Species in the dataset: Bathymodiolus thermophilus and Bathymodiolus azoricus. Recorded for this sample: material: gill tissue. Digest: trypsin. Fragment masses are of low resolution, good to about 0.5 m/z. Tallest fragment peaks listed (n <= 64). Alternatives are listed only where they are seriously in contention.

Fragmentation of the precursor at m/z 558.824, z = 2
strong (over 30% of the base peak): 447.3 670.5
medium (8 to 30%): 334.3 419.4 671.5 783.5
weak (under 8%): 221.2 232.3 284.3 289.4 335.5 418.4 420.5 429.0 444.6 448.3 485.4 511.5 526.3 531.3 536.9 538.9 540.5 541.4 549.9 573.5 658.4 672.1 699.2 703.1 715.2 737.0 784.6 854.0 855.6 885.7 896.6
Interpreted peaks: y2 +GR = 232.3 | y6 = 670.5 | y7 +I = 783.5 | b2 +YG = 221.2 | b3 +L = 334.3 | b4 +I = 447.3 | b8 = 885.7 | a4 = 419.4 | precursor-H2O²⁺ = 549.9 | b4+i = 448.3 | y6+i = 671.5 | y7+i = 784.6
Putative peptide: YGLIPELVGR, almost certain, 99%
PTMs: none
Elemental formula: C52H85N13O14
Theoretical neutral mass: 1115.6339 Da
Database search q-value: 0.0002